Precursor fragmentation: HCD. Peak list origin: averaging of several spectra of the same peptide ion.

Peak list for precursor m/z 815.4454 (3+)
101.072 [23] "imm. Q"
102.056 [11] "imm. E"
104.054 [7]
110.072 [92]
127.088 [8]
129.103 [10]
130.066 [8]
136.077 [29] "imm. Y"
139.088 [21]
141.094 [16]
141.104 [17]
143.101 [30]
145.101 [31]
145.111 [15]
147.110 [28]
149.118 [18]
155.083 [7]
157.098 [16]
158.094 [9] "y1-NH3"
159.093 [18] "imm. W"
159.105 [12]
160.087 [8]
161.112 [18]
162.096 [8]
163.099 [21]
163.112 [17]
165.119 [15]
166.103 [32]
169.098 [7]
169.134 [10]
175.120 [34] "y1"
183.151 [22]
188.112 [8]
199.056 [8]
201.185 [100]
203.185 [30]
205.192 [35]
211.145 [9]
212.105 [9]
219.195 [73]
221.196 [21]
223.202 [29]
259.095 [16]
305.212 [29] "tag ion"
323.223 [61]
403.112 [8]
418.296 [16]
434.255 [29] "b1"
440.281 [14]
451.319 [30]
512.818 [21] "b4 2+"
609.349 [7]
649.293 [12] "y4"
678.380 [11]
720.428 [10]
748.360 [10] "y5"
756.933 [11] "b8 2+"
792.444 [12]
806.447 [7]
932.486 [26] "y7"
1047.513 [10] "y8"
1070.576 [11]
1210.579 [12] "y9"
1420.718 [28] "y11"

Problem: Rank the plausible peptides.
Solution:
1. (+304.21)-ETGK(+304.21)PIYN(+0.98)AIVWQC(+57.02)R - 0.99

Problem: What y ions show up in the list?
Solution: y1, y4, y5, y7, y8, y9 and y11.

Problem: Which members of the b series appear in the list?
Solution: b1, b4 and b8.

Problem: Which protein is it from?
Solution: Glycerol kinase (glpK, P0A6F3), residues 93 to 107.